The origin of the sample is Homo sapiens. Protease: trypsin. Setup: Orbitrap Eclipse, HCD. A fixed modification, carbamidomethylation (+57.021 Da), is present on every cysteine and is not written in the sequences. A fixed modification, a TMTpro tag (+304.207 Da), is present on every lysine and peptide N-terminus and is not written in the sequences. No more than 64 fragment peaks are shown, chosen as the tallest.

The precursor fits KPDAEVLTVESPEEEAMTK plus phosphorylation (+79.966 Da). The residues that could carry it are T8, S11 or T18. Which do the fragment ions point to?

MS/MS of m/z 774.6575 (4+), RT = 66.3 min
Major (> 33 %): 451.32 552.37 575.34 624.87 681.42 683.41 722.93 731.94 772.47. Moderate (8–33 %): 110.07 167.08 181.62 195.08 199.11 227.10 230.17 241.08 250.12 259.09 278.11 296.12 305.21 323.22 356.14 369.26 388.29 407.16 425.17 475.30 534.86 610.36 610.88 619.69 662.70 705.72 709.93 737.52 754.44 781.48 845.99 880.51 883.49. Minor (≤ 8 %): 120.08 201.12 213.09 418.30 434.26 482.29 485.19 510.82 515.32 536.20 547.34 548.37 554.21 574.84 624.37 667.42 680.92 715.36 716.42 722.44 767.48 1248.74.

The modification sits at S11, so the peptide is KPDAEVLTVES[Phospho]PEEEAMTK. There is a fit between b8 2+ at 731.94, b9 2+ at 781.48 and b10 2+ at 845.99 and S11, and none between b8 2+ at 731.94, b9 2+ at 781.48 and b10 2+ at 845.99 and T8. A fit to y2 at 552.37, y3 at 683.41 and y4 at 754.44 is obtained with S11 and not with T18.

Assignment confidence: firm, 98%
Ion assignments: internal PE-CO (199.11); internal TV (201.12); internal PD (213.09); internal PE (227.10); internal EE-H2O (241.08); internal EE (259.09); tag ion (305.21); internal PEE (356.14); b1 2+ (369.26); y1 (451.32); b3 2+ (475.30); internal PEEE (485.19); b4 2+ (510.82); y2 (552.37); b5 2+ (575.34); b6 2+ (624.87); b7 2+ (681.42); y3 (683.41); b8-H2O 2+ (722.93); b8 2+ (731.94); b1 (737.52); y4 (754.44); b9-H2O 2+ (772.47); b9 2+ (781.48); b10 2+ (845.99); b11-H3PO4 2+ (880.51); y5 (883.49); b6 (1248.74)